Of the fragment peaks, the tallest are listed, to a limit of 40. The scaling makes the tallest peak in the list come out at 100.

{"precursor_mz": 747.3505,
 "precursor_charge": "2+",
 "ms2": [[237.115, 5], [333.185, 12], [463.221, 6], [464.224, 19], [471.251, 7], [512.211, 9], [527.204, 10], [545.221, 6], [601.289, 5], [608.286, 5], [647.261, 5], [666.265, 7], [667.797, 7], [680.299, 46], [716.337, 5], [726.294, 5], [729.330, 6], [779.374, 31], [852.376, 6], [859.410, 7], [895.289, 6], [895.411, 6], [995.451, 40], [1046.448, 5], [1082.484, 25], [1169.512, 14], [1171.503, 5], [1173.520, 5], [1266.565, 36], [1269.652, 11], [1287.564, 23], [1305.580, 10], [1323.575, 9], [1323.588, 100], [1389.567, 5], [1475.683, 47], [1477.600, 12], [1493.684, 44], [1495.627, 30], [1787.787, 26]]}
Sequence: GIGPSSTDVSEMGTR (99%)
Formula: C59H100N18O25S; Monoisotopic mass: 1492.6828 Da; Explained intensity: 56%; Protein match: Fibrous sheath-interacting protein 2 (Fsip2, A2ARZ3); Residues: 6667-6681; Species: Mus musculus; Observed mass: 1492.686 Da
Peak assignments: 333.185 y3 | 464.224 y4 | 680.299 y6 | 779.374 y7 | 995.451 y9 | 1082.484 y10 | 1169.512 y11 | 1266.565 y12 | 1323.588 y13 | 1305.580 y13-H2O | 1493.684 precursor

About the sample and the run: The sample was prepared from Mus musculus. The study asks how loss of the transmembrane protein TMEM232 causes immotile, malformed sperm and male infertility in mice. Sperm from caudal epididymides of three Tmem232 knockout and three wild-type adult mice were compared by TMT-labelled quantitative proteomics. Proteins were cut into peptides with trypsin. Run on timsTOF Pro. Multiply charged fragments may be listed at their singly charged m/z, since the data were charge-deconvoluted.